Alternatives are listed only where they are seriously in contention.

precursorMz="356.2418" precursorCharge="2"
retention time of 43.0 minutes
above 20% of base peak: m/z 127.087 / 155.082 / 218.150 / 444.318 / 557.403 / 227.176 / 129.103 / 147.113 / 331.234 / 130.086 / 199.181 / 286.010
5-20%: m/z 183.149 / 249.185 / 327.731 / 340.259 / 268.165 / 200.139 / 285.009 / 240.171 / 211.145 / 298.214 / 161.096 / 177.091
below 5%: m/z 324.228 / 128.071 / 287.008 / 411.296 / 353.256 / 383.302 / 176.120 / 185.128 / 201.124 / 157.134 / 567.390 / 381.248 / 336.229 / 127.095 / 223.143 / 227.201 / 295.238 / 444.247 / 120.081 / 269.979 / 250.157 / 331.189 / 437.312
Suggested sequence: GPILLAK [99%]
Formula: C34H62N8O8 | Bond coverage: 6 of 6 | Precursor neutral mass: 710.469 Da | Residues the ladder does not order: none
Peak labels: [(147.113, "y1"), (218.150, "y2"), (331.234, "y3"), (444.318, "y4"), (557.403, "y5"), (327.731, "y6^2"), (155.082, "b2"), (268.165, "b3"), (381.248, "b4"), (129.103, "y1-H2O"), (130.086, "y1-NH3"), (200.139, "y2-H2O"), (201.124, "y2-NH3"), (250.157, "b3-H2O"), (127.087, "a2"), (240.171, "a3"), (353.256, "a4"), (157.134, "LA-CO internal"), (183.149, "PI-CO internal"), (185.128, "LA internal"), (199.181, "IL-CO internal"), (211.145, "PI internal"), (227.176, "IL internal"), (298.214, "LLA internal"), (324.228, "PIL internal"), (340.259, "ILL internal"), (411.296, "ILLA internal"), (437.312, "PILL internal")]

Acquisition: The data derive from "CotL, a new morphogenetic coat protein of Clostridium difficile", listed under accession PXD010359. Taxonomy: Clostridioides difficile 630. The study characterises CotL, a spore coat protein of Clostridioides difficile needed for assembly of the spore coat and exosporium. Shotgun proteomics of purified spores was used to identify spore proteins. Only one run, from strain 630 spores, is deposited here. Cleavage enzyme: trypsin. Fragment spectra were generated by HCD and measured on Q Exactive HF.